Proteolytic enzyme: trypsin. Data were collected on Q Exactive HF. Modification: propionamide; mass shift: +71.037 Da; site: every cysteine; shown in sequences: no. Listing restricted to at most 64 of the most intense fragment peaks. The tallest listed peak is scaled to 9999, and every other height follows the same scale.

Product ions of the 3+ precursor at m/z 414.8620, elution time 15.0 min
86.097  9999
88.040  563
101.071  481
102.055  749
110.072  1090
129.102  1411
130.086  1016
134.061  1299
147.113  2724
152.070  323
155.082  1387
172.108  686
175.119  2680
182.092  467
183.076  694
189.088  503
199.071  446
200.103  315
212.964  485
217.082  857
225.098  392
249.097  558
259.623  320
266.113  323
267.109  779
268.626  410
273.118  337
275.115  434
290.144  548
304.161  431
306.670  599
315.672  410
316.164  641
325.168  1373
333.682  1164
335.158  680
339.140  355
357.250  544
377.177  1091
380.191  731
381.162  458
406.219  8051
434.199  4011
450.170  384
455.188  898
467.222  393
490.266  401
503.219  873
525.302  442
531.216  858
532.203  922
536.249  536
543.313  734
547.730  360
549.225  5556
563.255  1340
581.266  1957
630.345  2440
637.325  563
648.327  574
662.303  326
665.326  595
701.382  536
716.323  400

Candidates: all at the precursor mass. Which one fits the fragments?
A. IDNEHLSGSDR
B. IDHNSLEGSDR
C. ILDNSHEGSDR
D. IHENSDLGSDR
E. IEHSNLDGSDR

Chosen: E (IEHSNLDGSDR). The matched b and y ions number 4 for A, 4 for B, 4 for C, 7 for D and 10 for E.

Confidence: firm
Explained peaks: 86.097 Imm-L/I, 549.225 y(5), 434.199 y(4), 175.119 y(1), 581.266 b(5), 563.255 b(5)-H2O, 377.177 y(3), 110.072 Imm-H, 532.203 y(5)-NH3, 531.216 y(5)-H2O, 267.109 EH internal, 102.055 Imm-E, 380.191 b(3), 88.040 Imm-D, 249.097 EH-H2O internal, 290.144 y(2), 275.115 y(5)++, 467.222 b(4), 225.098 HS internal, 339.140 HSN internal, 273.118 y(2)-NH3, 662.303 y(6), 266.113 y(5)-H2O++